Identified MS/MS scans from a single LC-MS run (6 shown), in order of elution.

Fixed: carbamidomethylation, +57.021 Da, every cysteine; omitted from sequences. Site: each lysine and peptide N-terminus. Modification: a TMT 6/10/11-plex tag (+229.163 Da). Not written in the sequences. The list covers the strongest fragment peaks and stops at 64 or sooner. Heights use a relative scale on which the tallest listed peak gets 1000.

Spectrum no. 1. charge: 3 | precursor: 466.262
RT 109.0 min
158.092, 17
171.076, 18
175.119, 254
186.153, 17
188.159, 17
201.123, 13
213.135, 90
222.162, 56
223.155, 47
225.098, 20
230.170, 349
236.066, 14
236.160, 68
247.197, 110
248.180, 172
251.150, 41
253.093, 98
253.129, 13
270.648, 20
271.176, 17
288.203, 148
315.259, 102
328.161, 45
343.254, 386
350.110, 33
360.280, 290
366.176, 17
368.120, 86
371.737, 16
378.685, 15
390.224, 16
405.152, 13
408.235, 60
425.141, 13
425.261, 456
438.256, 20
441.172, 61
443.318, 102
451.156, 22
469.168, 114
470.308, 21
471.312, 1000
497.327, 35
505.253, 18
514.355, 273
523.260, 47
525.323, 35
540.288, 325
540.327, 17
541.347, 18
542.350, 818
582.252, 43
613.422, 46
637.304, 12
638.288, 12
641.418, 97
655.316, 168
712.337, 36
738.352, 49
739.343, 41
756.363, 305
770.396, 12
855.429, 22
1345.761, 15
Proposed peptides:
* LQAVTDDHIR: 0.99
Modifications: only the fixed ones
Calculated monoisotopic mass: 1395.7673 Da
Share of listed intensity explained: 83%
Bonds covered: 9 of 9
Source protein: Flavin reductase (NADPH) (BLVRB, P30043)
Taxon: Homo sapiens
Peak labels:
158.092, 17 <y1-NH3>
171.076, 18 <?>
175.119, 254 <y1>
186.153, 17 <?>
188.159, 17 <?>
201.123, 13 <internal VT>
213.135, 90 <y3++>
222.162, 56 <?>
223.155, 47 <internal HI-CO>
225.098, 20 <internal DH-CO>
230.170, 349 <whole tag>
236.066, 14 <?>
236.160, 68 <?>
247.197, 110 <?>
248.180, 172 <?>
251.150, 41 <internal HI>
253.093, 98 <internal DH>
253.129, 13 <?>
270.648, 20 <y4++>
271.176, 17 <y2-NH3>
288.203, 148 <y2>
315.259, 102 <a1>
328.161, 45 <y5++>
343.254, 386 <b1>
350.110, 33 <?>
360.280, 290 <?>
366.176, 17 <internal DHI>
368.120, 86 <internal DDH>
371.737, 16 <?>
378.685, 15 <y6++>
390.224, 16 <?>
405.152, 13 <?>
408.235, 60 <y3-NH3>
425.141, 13 <?>
425.261, 456 <y3>
438.256, 20 <?>
441.172, 61 <?>
443.318, 102 <a2>
451.156, 22 <?>
469.168, 114 <internal TDDH>
470.308, 21 <?>
471.312, 1000 <b2>
497.327, 35 <?>
505.253, 18 <?>
514.355, 273 <a3>
523.260, 47 <y4-NH3>
525.323, 35 <b3-NH3>
540.288, 325 <y4>
540.327, 17 <?>
541.347, 18 <?>
542.350, 818 <b3>
582.252, 43 <?>
613.422, 46 <a4>
637.304, 12 <y5-H2O>
638.288, 12 <y5-NH3>
641.418, 97 <b4>
655.316, 168 <y5>
712.337, 36 <?>
738.352, 49 <y6-H2O>
739.343, 41 <y6-NH3>
756.363, 305 <y6>
770.396, 12 <?>
855.429, 22 <y7>
1345.761, 15 <?>

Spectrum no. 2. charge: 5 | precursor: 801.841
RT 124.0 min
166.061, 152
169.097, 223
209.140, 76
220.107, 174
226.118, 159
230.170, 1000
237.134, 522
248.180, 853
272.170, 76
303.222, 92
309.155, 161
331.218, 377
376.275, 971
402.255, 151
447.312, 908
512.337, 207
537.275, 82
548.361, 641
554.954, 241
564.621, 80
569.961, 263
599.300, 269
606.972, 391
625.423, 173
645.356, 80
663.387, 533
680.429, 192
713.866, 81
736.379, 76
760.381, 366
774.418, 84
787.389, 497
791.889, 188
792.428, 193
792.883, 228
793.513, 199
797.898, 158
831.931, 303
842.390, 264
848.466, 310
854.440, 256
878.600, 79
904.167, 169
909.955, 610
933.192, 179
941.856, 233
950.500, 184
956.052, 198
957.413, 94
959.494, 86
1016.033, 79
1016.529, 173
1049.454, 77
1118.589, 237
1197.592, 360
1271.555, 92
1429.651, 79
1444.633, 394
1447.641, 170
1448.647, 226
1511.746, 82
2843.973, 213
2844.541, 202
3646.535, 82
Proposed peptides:
* VHVSEEGTEPEAM(ox)LQVLGPKPALPAGTEDTAK: 0.90
Modifications: oxidation on M13
Calculated monoisotopic mass: 4004.1385 Da
Share of listed intensity explained: 37%
Bonds covered: 9 of 31
Source protein: Gelsolin (GSN, P06396)
Taxon: Homo sapiens
Peak labels:
166.061, 152 <?>
169.097, 223 <?>
209.140, 76 <?>
220.107, 174 <?>
226.118, 159 <internal PAG>
230.170, 1000 <whole tag>
237.134, 522 <?>
248.180, 853 <?>
272.170, 76 <?>
303.222, 92 <?>
309.155, 161 <?>
331.218, 377 <?>
376.275, 971 <y1>
402.255, 151 <?>
447.312, 908 <y2>
512.337, 207 <internal GPK>
537.275, 82 <?>
548.361, 641 <y3>
554.954, 241 <?>
564.621, 80 <?>
569.961, 263 <?>
599.300, 269 <b9++>
606.972, 391 <?>
625.423, 173 <internal LGPK>
645.356, 80 <?>
663.387, 533 <y4>
680.429, 192 <?>
713.866, 81 <?>
736.379, 76 <?>
760.381, 366 <?>
774.418, 84 <y5-H2O>
787.389, 497 <?>
791.889, 188 <?>
792.428, 193 <y5>
792.883, 228 <?>
793.513, 199 <?>
797.898, 158 <?>
831.931, 303 <?>
842.390, 264 <?>
848.466, 310 <?>
854.440, 256 <?>
878.600, 79 <?>
904.167, 169 <?>
909.955, 610 <?>
933.192, 179 <?>
941.856, 233 <?>
950.500, 184 <y7>
956.052, 198 <y15++>
957.413, 94 <?>
959.494, 86 <?>
1016.033, 79 <?>
1016.529, 173 <?>
1049.454, 77 <?>
1118.589, 237 <y9>
1197.592, 360 <b9>
1271.555, 92 <?>
1429.651, 79 <?>
1444.633, 394 <?>
1447.641, 170 <?>
1448.647, 226 <?>
1511.746, 82 <?>
2843.973, 213 <?>
2844.541, 202 <?>
3646.535, 82 <?>

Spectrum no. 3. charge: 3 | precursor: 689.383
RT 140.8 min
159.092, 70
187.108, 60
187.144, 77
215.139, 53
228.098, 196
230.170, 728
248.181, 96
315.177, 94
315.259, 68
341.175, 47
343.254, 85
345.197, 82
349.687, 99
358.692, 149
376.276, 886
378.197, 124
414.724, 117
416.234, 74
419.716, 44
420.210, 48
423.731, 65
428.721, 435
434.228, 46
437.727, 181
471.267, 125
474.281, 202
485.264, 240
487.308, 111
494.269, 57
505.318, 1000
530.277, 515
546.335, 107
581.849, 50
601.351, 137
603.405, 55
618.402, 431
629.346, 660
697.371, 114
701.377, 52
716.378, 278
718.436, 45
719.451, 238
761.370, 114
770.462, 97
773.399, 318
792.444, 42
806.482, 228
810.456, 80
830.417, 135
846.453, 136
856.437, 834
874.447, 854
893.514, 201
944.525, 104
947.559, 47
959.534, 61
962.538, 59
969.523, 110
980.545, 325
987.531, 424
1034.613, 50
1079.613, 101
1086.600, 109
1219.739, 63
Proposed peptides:
* DANVSGTLVSSSTLEK: 0.99
Modifications: only the fixed ones
Calculated monoisotopic mass: 2065.1309 Da
Share of listed intensity explained: 71%
Bonds covered: 15 of 15
Source protein: PRKC apoptosis WT1 regulator protein (PAWR, Q96IZ0)
Taxon: Homo sapiens
Peak labels:
159.092, 70 <?>
187.108, 60 <internal VS>
187.144, 77 <internal TL-CO>
215.139, 53 <internal TL>
228.098, 196 <?>
230.170, 728 <whole tag>
248.181, 96 <?>
315.177, 94 <?>
315.259, 68 <?>
341.175, 47 <?>
343.254, 85 <?>
345.197, 82 <b1>
349.687, 99 <?>
358.692, 149 <?>
376.276, 886 <y1>
378.197, 124 <?>
414.724, 117 <?>
416.234, 74 <b2>
419.716, 44 <?>
420.210, 48 <?>
423.731, 65 <?>
428.721, 435 <?>
434.228, 46 <?>
437.727, 181 <?>
471.267, 125 <?>
474.281, 202 <?>
485.264, 240 <?>
487.308, 111 <y2-H2O>
494.269, 57 <?>
505.318, 1000 <y2>
530.277, 515 <b3>
546.335, 107 <?>
581.849, 50 <?>
601.351, 137 <a4>
603.405, 55 <?>
618.402, 431 <y3>
629.346, 660 <b4>
697.371, 114 <?>
701.377, 52 <?>
716.378, 278 <b5>
718.436, 45 <?>
719.451, 238 <y4>
761.370, 114 <?>
770.462, 97 <?>
773.399, 318 <b6>
792.444, 42 <?>
806.482, 228 <y5>
810.456, 80 <?>
830.417, 135 <?>
846.453, 136 <a7>
856.437, 834 <b7-H2O>
874.447, 854 <b7>
893.514, 201 <y6>
944.525, 104 <?>
947.559, 47 <?>
959.534, 61 <a8>
962.538, 59 <y7-H2O>
969.523, 110 <b8-H2O>
980.545, 325 <y7>
987.531, 424 <b8>
1034.613, 50 <?>
1079.613, 101 <y8>
1086.600, 109 <b9>
1219.739, 63 <?>

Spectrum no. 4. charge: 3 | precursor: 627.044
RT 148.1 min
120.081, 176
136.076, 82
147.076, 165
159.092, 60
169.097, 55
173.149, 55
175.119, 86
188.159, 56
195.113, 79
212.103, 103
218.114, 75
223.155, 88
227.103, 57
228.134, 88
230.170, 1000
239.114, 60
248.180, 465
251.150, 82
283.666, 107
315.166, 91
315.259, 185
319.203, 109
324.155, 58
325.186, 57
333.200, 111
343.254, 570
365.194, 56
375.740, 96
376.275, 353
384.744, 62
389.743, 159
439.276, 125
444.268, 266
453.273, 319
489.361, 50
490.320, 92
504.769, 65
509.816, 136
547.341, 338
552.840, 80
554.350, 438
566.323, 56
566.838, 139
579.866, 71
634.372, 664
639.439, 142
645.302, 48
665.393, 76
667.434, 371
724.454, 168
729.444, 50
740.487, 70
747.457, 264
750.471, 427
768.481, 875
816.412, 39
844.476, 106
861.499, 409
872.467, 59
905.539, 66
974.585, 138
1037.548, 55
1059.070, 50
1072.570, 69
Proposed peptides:
* LPNLTHLNLSGNK: 0.99
Modifications: only the fixed ones
Calculated monoisotopic mass: 1878.1093 Da
Share of listed intensity explained: 72%
Bonds covered: 11 of 12
Source protein: Acidic leucine-rich nuclear phosphoprotein 32 family member B (ANP32B, Q92688)
Taxon: Homo sapiens
Peak labels:
120.081, 176 <?>
136.076, 82 <?>
147.076, 165 <?>
159.092, 60 <?>
169.097, 55 <?>
173.149, 55 <?>
175.119, 86 <?>
188.159, 56 <?>
195.113, 79 <?>
212.103, 103 <internal PN>
218.114, 75 <?>
223.155, 88 <internal HL-CO>
227.103, 57 <?>
228.134, 88 <internal NL>
230.170, 1000 <whole tag>
239.114, 60 <internal TH>
248.180, 465 <?>
251.150, 82 <internal HL>
283.666, 107 <?>
315.166, 91 <internal NLS>
315.259, 185 <a1>
319.203, 109 <?>
324.155, 58 <?>
325.186, 57 <internal PNL>
333.200, 111 <?>
343.254, 570 <b1>
365.194, 56 <internal HLN>
375.740, 96 <?>
376.275, 353 <y1>
384.744, 62 <?>
389.743, 159 <?>
439.276, 125 <?>
444.268, 266 <b6-H2O++>
453.273, 319 <b6++>
489.361, 50 <?>
490.320, 92 <y2>
504.769, 65 <?>
509.816, 136 <b7++>
547.341, 338 <y3>
552.840, 80 <?>
554.350, 438 <b3>
566.323, 56 <?>
566.838, 139 <b8++>
579.866, 71 <?>
634.372, 664 <y4>
639.439, 142 <a4>
645.302, 48 <?>
665.393, 76 <?>
667.434, 371 <b4>
724.454, 168 <?>
729.444, 50 <y5-H2O>
740.487, 70 <a5>
747.457, 264 <y5>
750.471, 427 <b5-H2O>
768.481, 875 <b5>
816.412, 39 <?>
844.476, 106 <y6-NH3>
861.499, 409 <y6>
872.467, 59 <?>
905.539, 66 <b6>
974.585, 138 <y7>
1037.548, 55 <?>
1059.070, 50 <?>
1072.570, 69 <?>

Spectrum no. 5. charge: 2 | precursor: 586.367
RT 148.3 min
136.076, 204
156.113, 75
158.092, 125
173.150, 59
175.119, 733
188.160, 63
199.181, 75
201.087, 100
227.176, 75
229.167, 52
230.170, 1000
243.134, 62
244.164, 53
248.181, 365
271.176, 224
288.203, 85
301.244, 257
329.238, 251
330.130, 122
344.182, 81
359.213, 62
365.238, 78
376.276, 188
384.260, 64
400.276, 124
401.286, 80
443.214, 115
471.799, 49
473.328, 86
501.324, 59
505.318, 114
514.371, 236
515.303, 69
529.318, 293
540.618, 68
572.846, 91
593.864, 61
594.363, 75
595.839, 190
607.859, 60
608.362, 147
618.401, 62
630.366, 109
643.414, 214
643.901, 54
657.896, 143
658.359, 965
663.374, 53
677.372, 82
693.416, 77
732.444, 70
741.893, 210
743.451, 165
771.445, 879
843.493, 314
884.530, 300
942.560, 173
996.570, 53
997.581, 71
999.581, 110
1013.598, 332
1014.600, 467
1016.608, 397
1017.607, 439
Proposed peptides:
* VAEELILR: 0.99
Modifications: only the fixed ones
Calculated monoisotopic mass: 1170.7175 Da
Share of listed intensity explained: 58%
Bonds covered: 7 of 7
Source protein: Synaptopodin-2 (SYNPO2, Q9UMS6)
Taxon: Homo sapiens
Peak labels:
136.076, 204 <?>
156.113, 75 <?>
158.092, 125 <y1-NH3>
173.150, 59 <?>
175.119, 733 <y1>
188.160, 63 <?>
199.181, 75 <internal LI-CO>
201.087, 100 <internal AE>
227.176, 75 <internal LI>
229.167, 52 <?>
230.170, 1000 <whole tag>
243.134, 62 <internal EL>
244.164, 53 <?>
248.181, 365 <?>
271.176, 224 <y2-NH3>
288.203, 85 <y2>
301.244, 257 <a1>
329.238, 251 <b1>
330.130, 122 <internal AEE>
344.182, 81 <?>
359.213, 62 <?>
365.238, 78 <?>
376.276, 188 <?>
384.260, 64 <y3-NH3>
400.276, 124 <b2>
401.286, 80 <y3>
443.214, 115 <internal AEEL>
471.799, 49 <?>
473.328, 86 <?>
501.324, 59 <a3>
505.318, 114 <?>
514.371, 236 <y4>
515.303, 69 <?>
529.318, 293 <b3>
540.618, 68 <?>
572.846, 91 <?>
593.864, 61 <?>
594.363, 75 <?>
595.839, 190 <?>
607.859, 60 <?>
608.362, 147 <?>
618.401, 62 <?>
630.366, 109 <a4>
643.414, 214 <y5>
643.901, 54 <?>
657.896, 143 <?>
658.359, 965 <b4>
663.374, 53 <?>
677.372, 82 <?>
693.416, 77 <?>
732.444, 70 <?>
741.893, 210 <?>
743.451, 165 <a5>
771.445, 879 <b5>
843.493, 314 <y7>
884.530, 300 <b6>
942.560, 173 <?>
996.570, 53 <?>
997.581, 71 <?>
999.581, 110 <?>
1013.598, 332 <?>
1014.600, 467 <?>
1016.608, 397 <?>
1017.607, 439 <?>

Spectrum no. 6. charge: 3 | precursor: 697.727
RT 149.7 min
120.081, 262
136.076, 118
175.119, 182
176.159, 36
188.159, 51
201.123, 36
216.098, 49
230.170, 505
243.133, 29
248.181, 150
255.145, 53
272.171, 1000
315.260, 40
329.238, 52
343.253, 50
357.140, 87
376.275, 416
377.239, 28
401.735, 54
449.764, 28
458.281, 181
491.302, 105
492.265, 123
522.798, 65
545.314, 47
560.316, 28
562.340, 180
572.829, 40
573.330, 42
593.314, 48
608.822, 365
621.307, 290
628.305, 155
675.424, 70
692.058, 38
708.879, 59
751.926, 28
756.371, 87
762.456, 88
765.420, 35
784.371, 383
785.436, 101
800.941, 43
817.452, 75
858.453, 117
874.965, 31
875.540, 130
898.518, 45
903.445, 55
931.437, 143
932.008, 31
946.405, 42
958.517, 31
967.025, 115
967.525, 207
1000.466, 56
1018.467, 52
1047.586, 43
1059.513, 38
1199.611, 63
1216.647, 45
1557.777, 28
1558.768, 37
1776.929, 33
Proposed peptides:
* LDSTRLEGDLSLADK: 0.99
Modifications: only the fixed ones
Calculated monoisotopic mass: 2090.1625 Da
Share of listed intensity explained: 42%
Bonds covered: 11 of 14
Source protein: Protein AHNAK2 (AHNAK2, Q8IVF2)
Taxon: Homo sapiens
Peak labels:
120.081, 262 <?>
136.076, 118 <?>
175.119, 182 <?>
176.159, 36 <?>
188.159, 51 <?>
201.123, 36 <?>
216.098, 49 <?>
230.170, 505 <whole tag>
243.133, 29 <?>
248.181, 150 <?>
255.145, 53 <?>
272.171, 1000 <?>
315.260, 40 <a1>
329.238, 52 <?>
343.253, 50 <b1>
357.140, 87 <?>
376.275, 416 <y1>
377.239, 28 <?>
401.735, 54 <b5++>
449.764, 28 <b6-NH3++>
458.281, 181 <b2>
491.302, 105 <y2>
492.265, 123 <?>
522.798, 65 <b7++>
545.314, 47 <b3>
560.316, 28 <?>
562.340, 180 <y3>
572.829, 40 <?>
573.330, 42 <?>
593.314, 48 <?>
608.822, 365 <b9++>
621.307, 290 <?>
628.305, 155 <?>
675.424, 70 <y4>
692.058, 38 <precursor-NH3+++>
708.879, 59 <b11++>
751.926, 28 <?>
756.371, 87 <?>
762.456, 88 <y5>
765.420, 35 <b12++>
784.371, 383 <?>
785.436, 101 <b5-NH3>
800.941, 43 <b13++>
817.452, 75 <y13++>
858.453, 117 <b14++>
874.965, 31 <y14++>
875.540, 130 <y6>
898.518, 45 <b6-NH3>
903.445, 55 <?>
931.437, 143 <?>
932.008, 31 <?>
946.405, 42 <?>
958.517, 31 <?>
967.025, 115 <?>
967.525, 207 <?>
1000.466, 56 <?>
1018.467, 52 <?>
1047.586, 43 <y8>
1059.513, 38 <?>
1199.611, 63 <b9-NH3>
1216.647, 45 <b9>
1557.777, 28 <?>
1558.768, 37 <?>
1776.929, 33 <?>

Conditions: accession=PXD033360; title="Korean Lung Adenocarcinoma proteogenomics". Sample origin: Homo sapiens. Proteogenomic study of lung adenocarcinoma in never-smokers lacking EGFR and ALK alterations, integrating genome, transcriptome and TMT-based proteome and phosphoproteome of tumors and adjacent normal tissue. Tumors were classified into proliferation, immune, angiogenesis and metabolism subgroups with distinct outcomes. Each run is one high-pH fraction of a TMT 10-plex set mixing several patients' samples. The protein sample was treated with trypsin for digestion. Acquisition: HCD on Q Exactive.